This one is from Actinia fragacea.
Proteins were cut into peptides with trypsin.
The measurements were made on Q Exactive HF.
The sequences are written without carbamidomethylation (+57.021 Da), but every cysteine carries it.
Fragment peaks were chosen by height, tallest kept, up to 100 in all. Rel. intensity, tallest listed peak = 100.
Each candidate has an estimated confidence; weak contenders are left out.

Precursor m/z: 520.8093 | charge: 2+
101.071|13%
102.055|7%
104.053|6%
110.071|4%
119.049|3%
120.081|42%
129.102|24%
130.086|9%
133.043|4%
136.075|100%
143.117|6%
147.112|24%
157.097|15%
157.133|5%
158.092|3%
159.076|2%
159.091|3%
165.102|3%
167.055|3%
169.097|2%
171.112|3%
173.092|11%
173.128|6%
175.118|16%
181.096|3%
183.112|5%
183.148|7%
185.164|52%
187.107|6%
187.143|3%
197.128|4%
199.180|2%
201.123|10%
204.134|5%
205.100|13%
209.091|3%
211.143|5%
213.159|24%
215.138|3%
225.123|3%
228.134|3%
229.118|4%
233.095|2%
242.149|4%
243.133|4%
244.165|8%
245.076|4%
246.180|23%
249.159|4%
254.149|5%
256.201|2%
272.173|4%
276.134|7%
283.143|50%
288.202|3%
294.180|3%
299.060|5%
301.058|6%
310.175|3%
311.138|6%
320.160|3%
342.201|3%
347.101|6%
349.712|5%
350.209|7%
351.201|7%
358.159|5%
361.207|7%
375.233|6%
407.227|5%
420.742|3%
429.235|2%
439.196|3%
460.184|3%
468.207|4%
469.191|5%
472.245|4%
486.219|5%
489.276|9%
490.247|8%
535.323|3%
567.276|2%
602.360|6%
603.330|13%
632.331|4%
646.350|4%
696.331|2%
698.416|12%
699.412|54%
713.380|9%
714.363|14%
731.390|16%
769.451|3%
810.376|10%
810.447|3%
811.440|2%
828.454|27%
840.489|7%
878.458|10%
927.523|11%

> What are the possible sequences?
LVEPLNSLR
P(correct): 0.99

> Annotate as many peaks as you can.
  102.055 imm E
  158.092 y1-NH3
  175.118 y1
  185.164 a2
  213.159 b2
  288.202 y2
  342.201 b3
  350.209 y6²⁺
  375.233 y3
  472.245 y4-NH3
  489.276 y4
  602.360 y5
  699.412 y6
  810.447 y7-H2O
  828.454 y7
  927.523 y8

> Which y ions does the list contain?
y1, y2, y3, y4, y5, y6, y7 and y8.